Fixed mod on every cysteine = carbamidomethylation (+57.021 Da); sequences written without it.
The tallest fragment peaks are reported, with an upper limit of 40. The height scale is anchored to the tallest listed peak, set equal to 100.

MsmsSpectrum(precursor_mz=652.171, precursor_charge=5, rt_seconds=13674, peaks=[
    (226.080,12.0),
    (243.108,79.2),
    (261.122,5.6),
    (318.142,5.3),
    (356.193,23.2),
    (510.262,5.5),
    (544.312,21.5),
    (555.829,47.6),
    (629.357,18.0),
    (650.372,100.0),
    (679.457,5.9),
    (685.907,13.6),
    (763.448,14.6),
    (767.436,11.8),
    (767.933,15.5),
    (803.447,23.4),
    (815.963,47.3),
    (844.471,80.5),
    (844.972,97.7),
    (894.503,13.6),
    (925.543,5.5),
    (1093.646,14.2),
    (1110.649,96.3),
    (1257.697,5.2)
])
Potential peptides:
  NQLTAPLKVGAIYTVGPYLFPHLIPQLHR [high]
Mods: none
Molecular formula: C155H242N40O37
Matched intensity: 93%
Bonds covered: 11 of 28
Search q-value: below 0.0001
Neutral mass: 3255.819 Da
Fragment matches: 226.08 (b2-NH3), 243.11 (b2), 261.12 (int. PY), 318.14 (int. GPY), 356.19 (b3), 510.26 (b5-H2O), 544.31 (y13³⁺), 555.83 (y9²⁺), 629.36 (y10²⁺), 650.37 (y5), 685.91 (y11²⁺), 763.45 (y6), 767.44 (y12²⁺), 767.93 (y12²⁺ 13C), 815.96 (y13²⁺), 844.47 (y14²⁺), 844.97 (y14²⁺ 13C), 1093.65 (b11), 1110.65 (y9)

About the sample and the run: The sample analysed here came from Pseudomonas putida KT2440. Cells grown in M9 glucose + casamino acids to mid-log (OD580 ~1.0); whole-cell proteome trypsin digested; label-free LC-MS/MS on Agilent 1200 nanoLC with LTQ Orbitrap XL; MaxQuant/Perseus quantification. Experimental condition: strain: PaW85 (KT2440 isogenic); material: whole cells; genotype: wild type; medium: M9 glucose + casamino acids; time: mid-log phase. The sample was digested using trypsin. Measurements were performed with LTQ Orbitrap XL as the instrument.